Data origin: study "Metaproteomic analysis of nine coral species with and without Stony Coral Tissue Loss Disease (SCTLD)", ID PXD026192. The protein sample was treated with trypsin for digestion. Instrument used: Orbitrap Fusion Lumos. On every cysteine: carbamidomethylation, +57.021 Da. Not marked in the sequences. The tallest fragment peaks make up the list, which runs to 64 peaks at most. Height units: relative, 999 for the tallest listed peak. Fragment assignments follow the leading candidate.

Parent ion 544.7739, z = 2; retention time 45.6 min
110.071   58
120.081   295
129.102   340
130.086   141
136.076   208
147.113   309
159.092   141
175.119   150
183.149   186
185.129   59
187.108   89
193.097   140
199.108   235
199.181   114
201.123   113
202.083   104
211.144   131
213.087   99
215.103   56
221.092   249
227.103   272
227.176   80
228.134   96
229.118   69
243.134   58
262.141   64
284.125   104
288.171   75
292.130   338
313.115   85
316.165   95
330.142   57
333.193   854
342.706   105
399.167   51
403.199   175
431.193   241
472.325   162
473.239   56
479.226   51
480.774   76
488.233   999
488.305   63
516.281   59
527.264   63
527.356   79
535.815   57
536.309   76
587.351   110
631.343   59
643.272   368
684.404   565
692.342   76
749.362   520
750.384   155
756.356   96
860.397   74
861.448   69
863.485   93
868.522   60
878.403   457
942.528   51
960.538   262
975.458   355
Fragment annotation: 147.113 y1 +K, 333.193 y2 +W, 692.342 y5 +FPD, 749.362 y6 +G, 878.403 y7 +E, 975.458 y8 +P, 488.233 y8^2, 211.144 b2 +IP, 756.356 b7, 129.102 y1-H2O, 130.086 y1-NH3, 316.165 y2-NH3, 431.193 y3-NH3, 527.264 y4-H2O, 860.397 y7-H2O, 479.226 y8-H2O^2, 183.149 a2, 199.108 internal PE-CO, 213.087 internal PD, 227.103 internal PE, 284.125 internal PEG, 399.167 internal PDW, 643.272 internal PEGFPD, 120.081 Imm-F, 159.092 Imm-W
Match: IPEGFPDWK
Assignment confidence: 0.99
Monoisotopic mass: 1087.5338 Da
Precursor error: -0.5 ppm
Intensity explained: 59%
Backbone bonds with an ion: 6 of 8
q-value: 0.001
Neutral mass: 1087.533 Da
Order not shown by the fragments: F5-D7